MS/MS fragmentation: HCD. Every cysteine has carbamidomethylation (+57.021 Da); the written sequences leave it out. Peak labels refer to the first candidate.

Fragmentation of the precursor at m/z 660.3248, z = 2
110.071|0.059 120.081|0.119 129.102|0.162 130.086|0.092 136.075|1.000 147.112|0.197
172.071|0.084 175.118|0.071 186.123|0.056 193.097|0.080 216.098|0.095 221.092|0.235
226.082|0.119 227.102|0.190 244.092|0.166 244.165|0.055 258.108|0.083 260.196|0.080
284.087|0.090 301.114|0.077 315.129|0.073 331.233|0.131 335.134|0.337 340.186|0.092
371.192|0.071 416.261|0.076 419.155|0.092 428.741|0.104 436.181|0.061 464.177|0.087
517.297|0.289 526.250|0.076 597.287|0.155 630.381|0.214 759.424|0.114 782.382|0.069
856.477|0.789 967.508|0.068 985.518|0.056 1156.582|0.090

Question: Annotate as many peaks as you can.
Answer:
129.102: y(1)-H2O
130.086: y(1)-NH3
136.075: Y immonium
147.112: y(1)
172.071: int. GN
193.097: a(2)
216.098: int. NE-CO
221.092: b(2)
226.082: int. NE-H2O
227.102: int. EP
244.092: int. NE
258.108: int. GEA
260.196: y(2)
301.114: int. GNE
331.233: y(3)
335.134: b(3)
340.186: int. PEI
371.192: int. IGEA
428.741: y(8)²⁺
436.181: a(4)
464.177: b(4)
517.297: y(5)
526.250: int. PEIGE
597.287: int. PEIGEA
630.381: y(6)
759.424: y(7)
856.477: y(8)
967.508: y(9)-H2O
985.518: y(9)
1156.582: y(11)

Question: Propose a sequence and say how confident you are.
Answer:
  YGNEPEIGEALK, 99%

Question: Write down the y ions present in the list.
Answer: y1, y2, y3, y5, y6, y7, y8, y9 and y11.

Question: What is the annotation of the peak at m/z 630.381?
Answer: Peak at m/z 630.381, assigned y(6): the last 6 residues (IGEALK), charge 1+.

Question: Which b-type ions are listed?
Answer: b2, b3 and b4.